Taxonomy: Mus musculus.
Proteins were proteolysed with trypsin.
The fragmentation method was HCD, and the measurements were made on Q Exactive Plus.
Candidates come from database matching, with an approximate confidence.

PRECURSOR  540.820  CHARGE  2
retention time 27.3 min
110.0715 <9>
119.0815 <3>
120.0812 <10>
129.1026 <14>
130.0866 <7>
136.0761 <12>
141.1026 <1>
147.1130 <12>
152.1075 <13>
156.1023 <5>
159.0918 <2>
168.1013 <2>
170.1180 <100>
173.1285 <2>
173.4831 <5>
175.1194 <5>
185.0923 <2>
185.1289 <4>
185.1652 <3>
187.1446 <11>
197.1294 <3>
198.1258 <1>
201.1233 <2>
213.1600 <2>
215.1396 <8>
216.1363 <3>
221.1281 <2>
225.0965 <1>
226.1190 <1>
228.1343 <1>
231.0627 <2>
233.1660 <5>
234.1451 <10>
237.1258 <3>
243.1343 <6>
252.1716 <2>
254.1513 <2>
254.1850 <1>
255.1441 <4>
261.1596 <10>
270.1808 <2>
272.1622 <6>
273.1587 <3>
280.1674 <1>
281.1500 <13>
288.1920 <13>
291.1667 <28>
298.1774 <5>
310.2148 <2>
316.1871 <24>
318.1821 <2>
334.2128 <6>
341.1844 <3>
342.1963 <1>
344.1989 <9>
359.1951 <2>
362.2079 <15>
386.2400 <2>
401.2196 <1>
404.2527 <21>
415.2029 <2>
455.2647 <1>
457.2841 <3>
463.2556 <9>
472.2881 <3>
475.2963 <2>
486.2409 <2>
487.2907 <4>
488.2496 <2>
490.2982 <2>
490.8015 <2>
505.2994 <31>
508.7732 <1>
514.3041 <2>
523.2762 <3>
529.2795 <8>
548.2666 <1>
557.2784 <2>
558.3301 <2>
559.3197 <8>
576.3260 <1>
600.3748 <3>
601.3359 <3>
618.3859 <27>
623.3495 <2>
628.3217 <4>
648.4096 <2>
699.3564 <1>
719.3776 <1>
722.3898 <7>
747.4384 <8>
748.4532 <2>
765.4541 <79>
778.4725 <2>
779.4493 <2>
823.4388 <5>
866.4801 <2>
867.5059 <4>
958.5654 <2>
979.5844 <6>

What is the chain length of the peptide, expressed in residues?
9 residues long.

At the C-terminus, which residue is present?
Lysine (K).

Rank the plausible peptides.
TK[hydroxyisobutyryl]FLTLGSK, probability 90%

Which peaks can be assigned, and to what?
y(1)+: 147.1130
y(2)+: 234.1451
y(3)+: 291.1667
y(4)+: 404.2527
y(5)+: 505.2994
y(6)+: 618.3859
y(7)+: 765.4541
y(8)+: 979.5844
y(8)++: 490.2982
b(2)+: 316.1871
b(3)+: 463.2556
y(1)-H2O+: 129.1026
y(1)-NH3+: 130.0866
y(2)-H2O+: 216.1363
y(3)-H2O+: 273.1587
y(4)-H2O+: 386.2400
y(5)-H2O+: 487.2907
y(6)-H2O+: 600.3748
y(7)-H2O+: 747.4384
b(2)-H2O+: 298.1774
b(4)-H2O+: 558.3301
b(4)-NH3+: 559.3197
a(2)+: 288.1920
int. LT-CO: 187.1446
int. LT-H2O: 197.1294
int. LT: 215.1396
int. FL-CO: 233.1660
int. TLG-H2O: 254.1513
int. FL: 261.1596
int. TLG: 272.1622
int. K[hydroxyisobutyryl]F-CO: 334.2128
int. TLGS: 359.1951
int. K[hydroxyisobutyryl]F: 362.2079
int. K[hydroxyisobutyryl]FL: 475.2963
imm. F: 120.0812
y(8)++ M+1: 490.8015

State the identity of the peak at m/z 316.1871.
The m/z 316.1871 peak is b(2)+, meaning the first 2 residues (TK), charge 1+.

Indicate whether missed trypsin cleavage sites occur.
Zero.

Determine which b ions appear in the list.
b2 and b3.